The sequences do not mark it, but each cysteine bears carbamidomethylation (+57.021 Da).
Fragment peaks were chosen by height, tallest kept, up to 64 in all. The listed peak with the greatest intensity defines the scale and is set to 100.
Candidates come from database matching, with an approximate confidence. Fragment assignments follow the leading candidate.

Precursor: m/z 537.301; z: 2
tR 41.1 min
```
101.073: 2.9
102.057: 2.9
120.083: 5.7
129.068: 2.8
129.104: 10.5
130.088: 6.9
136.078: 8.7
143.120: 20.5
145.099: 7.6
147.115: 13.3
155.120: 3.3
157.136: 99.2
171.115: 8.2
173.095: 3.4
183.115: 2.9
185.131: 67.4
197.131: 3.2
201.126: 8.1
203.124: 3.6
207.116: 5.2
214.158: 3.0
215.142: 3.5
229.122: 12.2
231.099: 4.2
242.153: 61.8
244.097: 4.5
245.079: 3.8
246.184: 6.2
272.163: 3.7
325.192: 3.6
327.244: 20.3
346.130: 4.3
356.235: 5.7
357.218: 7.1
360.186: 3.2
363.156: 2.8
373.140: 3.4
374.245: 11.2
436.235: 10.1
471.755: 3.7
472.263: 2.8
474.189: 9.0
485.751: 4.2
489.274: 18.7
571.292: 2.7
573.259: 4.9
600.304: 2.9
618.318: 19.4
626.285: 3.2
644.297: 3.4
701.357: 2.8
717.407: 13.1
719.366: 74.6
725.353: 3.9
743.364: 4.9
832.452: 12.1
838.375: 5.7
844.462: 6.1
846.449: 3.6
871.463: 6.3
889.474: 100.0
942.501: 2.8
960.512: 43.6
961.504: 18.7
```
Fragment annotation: [(147.12, "y1 +K"), (246.18, "y2 +V"), (374.25, "y3 +Q"), (489.27, "y4 +D"), (618.32, "y5 +E"), (719.37, "y6 +T"), (360.19, "y6^2"), (832.45, "y7 +L"), (889.47, "y8 +G"), (960.51, "y9 +A"), (185.13, "b2 +LA"), (242.15, "b3 +G"), (129.10, "y1-18"), (130.09, "y1-17"), (356.24, "y3-18"), (357.22, "y3-17"), (600.30, "y5-18"), (701.36, "y6-18"), (871.46, "y8-18"), (436.24, "y8-18^2"), (942.50, "y9-18"), (471.76, "y9-18^2"), (157.14, "a2"), (214.16, "a3"), (129.07, "internal-AG"), (143.12, "internal-GL-28"), (171.12, "internal-GL"), (197.13, "internal-LT-18"), (215.14, "internal-LT"), (231.10, "internal-TE"), (244.10, "internal-DQ"), (245.08, "internal-ED"), (272.16, "internal-GLT"), (346.13, "internal-TED"), (373.14, "internal-EDQ"), (474.19, "internal-TEDQ"), (101.07, "Q immonium"), (102.06, "E immonium")]
Candidate: LAGLTEDQVK, probability 99%
PTMs: none | Molecular formula: C46H80N12O17 | Protein: Triosephosphate isomerase (tpiA, A0A1D2K0X9) | Position in protein: 151-160 | Taxon: Brochothrix thermosphacta | Observed mass: 1072.587 Da | Specificity: one end was not made by the enzyme

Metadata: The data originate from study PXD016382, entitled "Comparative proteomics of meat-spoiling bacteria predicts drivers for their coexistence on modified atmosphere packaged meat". Digested with trypsin. Instrument: Q Exactive HF-X; fragmentation: HCD.